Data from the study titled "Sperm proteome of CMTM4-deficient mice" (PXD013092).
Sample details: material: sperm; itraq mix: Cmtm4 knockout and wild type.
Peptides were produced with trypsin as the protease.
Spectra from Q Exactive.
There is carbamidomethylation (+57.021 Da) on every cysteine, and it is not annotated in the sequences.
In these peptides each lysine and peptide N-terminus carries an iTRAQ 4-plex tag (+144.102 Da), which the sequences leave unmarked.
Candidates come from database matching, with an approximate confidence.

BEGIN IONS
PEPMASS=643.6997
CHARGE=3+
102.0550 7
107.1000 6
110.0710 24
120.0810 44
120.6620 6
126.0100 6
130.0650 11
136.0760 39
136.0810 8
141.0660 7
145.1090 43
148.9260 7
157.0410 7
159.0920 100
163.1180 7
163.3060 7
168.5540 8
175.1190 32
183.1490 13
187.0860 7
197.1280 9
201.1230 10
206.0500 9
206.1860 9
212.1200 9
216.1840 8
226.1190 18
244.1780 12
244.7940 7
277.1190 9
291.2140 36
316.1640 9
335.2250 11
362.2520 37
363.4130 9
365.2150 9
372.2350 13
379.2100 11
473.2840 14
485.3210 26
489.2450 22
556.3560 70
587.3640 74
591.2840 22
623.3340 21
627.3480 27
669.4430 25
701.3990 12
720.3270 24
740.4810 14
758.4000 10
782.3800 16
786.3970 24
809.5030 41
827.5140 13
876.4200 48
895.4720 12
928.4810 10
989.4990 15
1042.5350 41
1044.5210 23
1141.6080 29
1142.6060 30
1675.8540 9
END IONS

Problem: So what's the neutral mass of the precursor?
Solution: In daltons, 1928.077, from (m/z − 1.00728) × 3.

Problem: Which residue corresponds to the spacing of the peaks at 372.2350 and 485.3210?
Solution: The match is leucine or isoleucine (L/I): gap 113.0860, residue mass 113.0841.

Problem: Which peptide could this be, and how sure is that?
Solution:
1. GGILAIASLIGVEGGNSTR, 99%

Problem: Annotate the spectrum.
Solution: 102.0550 = imm. E; 145.1090 = cleaved tag; 175.1190 = y1; 372.2350 = b3; 485.3210 = b4; 556.3560 = b5; 591.2840 = y6; 669.4430 = b6; 720.3270 = y7; 740.4810 = b7; 809.5030 = b8-H2O; 827.5140 = b8; 876.4200 = y9; 989.4990 = y10

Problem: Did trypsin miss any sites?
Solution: Zero missed sites.

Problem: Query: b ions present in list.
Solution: b3, b4, b5, b6, b7 and b8.

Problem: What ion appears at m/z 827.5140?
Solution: m/z 827.5140 is labelled b8, which refers to the first 8 residues (GGILAIAS), charge 1+.